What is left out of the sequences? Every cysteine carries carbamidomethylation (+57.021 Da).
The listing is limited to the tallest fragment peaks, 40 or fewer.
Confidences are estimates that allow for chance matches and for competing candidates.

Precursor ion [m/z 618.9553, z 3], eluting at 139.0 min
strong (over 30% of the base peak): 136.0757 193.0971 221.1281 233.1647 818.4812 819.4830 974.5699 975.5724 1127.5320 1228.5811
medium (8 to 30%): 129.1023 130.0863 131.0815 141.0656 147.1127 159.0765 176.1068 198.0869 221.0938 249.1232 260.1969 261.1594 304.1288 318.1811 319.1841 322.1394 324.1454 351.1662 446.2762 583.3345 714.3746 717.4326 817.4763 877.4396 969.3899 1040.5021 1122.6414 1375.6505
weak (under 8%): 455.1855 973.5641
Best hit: ASGYTFTSYWMQWVK - 99%
Mods: none; Backbone bonds with an ion: 7 of 14; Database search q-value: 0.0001; Precursor neutral mass: 1853.844 Da
Fragment assignments: 129.1023 (y1-H2O), 130.0863 (y1-NH3), 131.0815 (a2), 136.0757 (imm(Y)), 141.0656 (b2-H2O), 147.1127 (y1), 159.0765 (b2), 198.0869 (b3-H2O), 304.1288 (int(GYT-H2O)), 322.1394 (int(GYT)), 877.4396 (y6), 1040.5021 (y7), 1127.5320 (y8), 1228.5811 (y9), 1375.6505 (y10)

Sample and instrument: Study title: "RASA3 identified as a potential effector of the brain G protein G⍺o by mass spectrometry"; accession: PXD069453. The sample was obtained from Mus musculus. Recorded for this sample: material: whole brain lysate immunoprecipitate; treatment: control IgG IP; extract: gel plug in-gel tryptic digest. Digest: trypsin. For these measurements the instrument was Q Exactive Plus and fragmentation was done by HCD.